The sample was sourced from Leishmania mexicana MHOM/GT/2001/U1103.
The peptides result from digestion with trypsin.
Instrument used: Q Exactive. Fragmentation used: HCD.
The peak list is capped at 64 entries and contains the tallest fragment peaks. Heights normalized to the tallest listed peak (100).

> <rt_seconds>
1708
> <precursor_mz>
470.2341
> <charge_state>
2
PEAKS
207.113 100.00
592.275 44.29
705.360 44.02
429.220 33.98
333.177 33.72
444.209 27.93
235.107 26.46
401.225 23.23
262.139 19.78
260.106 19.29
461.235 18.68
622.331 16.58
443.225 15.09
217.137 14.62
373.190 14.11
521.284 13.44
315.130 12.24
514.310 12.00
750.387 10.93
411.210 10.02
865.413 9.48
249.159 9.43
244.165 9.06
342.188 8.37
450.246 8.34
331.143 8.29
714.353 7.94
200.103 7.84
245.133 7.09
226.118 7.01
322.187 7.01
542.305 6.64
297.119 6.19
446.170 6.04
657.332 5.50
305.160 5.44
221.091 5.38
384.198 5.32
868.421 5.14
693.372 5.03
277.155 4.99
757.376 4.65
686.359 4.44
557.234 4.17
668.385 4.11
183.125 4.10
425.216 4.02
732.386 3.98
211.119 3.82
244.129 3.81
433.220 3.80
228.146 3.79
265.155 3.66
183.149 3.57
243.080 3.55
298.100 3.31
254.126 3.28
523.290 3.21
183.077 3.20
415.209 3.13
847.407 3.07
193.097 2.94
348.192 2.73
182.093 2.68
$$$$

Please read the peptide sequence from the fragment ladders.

Neutral mass 938.454 Da (precursor m/z 470.2341, 2+).

The y series is read from the C-terminus and starts from water plus a proton (19.018):
y2 262.139: +243.121 = possibly D + K, or R + S
y3 333.177: +71.038 = A
y4 461.235: +128.058 = Q
y5 592.275: +131.040 = M
y6 705.360: +113.085 = L/I
y7 868.421: +163.061 = Y
The whole peptide (MH+) lies 71.04 above the last y ion, matching A

b series | from N-terminus | start H+ (1.007):
b2 235.107: +234.100 = possibly A + Y, or F + S, or H + P
b3 348.192: +113.085 = L/I

Result: AYLMQA[243.121], incomplete where a mass is shown. L is written for L/I.

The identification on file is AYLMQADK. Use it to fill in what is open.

243.121: DK, 243.122 by calculation
Calculated mass 938.453 Da; observed 938.454 Da.

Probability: 99%
Peaks accounted for: 207.11 -> a2 | 592.28 -> y5 | 705.36 -> y6 | 333.18 -> y3 | 444.21 -> y4-NH3 | 235.11 -> b2 | 262.14 -> y2 | 260.11 -> internal MQ | 461.24 -> y4 | 443.23 -> y4-H2O | 217.14 -> internal LM-CO | 373.19 -> internal LMQ | 315.13 -> internal QAD | 249.16 -> internal YL-CO | 331.14 -> internal MQA | 200.10 -> internal QA | 245.13 -> internal LM | 446.17 -> internal MQAD | 868.42 -> y7 | 277.16 -> internal YL | 244.13 -> y2-H2O | 348.19 -> b3